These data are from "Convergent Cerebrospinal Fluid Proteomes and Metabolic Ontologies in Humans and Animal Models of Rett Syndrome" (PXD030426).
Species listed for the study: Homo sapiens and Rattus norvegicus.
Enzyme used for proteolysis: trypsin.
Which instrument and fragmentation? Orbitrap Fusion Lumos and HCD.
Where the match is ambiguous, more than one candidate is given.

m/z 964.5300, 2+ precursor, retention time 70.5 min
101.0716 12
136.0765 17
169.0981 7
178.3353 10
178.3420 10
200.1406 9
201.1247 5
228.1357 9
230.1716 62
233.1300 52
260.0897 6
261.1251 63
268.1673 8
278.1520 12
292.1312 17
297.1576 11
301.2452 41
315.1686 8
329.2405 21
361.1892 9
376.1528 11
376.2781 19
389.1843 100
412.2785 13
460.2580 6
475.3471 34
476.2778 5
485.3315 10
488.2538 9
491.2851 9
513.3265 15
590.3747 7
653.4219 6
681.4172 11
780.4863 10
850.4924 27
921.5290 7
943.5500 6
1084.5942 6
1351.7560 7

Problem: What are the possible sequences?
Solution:
  [+229.1629]-VM[+15.9949]TPAVYAPYDVK[+229.1629] (almost certain, 99%)

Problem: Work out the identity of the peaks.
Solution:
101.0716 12 ?
136.0765 17 imm. Y
169.0981 7 ?
178.3353 10 ?
178.3420 10 ?
200.1406 9 ?
201.1247 5 ?
228.1357 9 ?
230.1716 62 whole tag
233.1300 52 ?
260.0897 6 ?
261.1251 63 ?
268.1673 8 internal PAV
278.1520 12 ?
292.1312 17 ?
297.1576 11 ?
301.2452 41 a_1
315.1686 8 ?
329.2405 21 b_1
361.1892 9 ?
376.1528 11 internal PYD
376.2781 19 y_1
389.1843 100 ?
412.2785 13 b_2-CH4SO
460.2580 6 ?
475.3471 34 y_2
476.2778 5 b_2
485.3315 10 ?
488.2538 9 ?
491.2851 9 ?
513.3265 15 b_3-CH4SO
590.3747 7 y_3
653.4219 6 ?
681.4172 11 b_5-CH4SO
780.4863 10 b_6-CH4SO
850.4924 27 y_5
921.5290 7 y_6
943.5500 6 b_7-CH4SO
1084.5942 6 y_7
1351.7560 7 y_10

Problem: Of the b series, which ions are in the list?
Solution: b1 and b2.

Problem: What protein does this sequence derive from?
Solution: Neural cell adhesion molecule L1-like protein (CHL1, O00533, Homo sapiens), residues 772 to 784.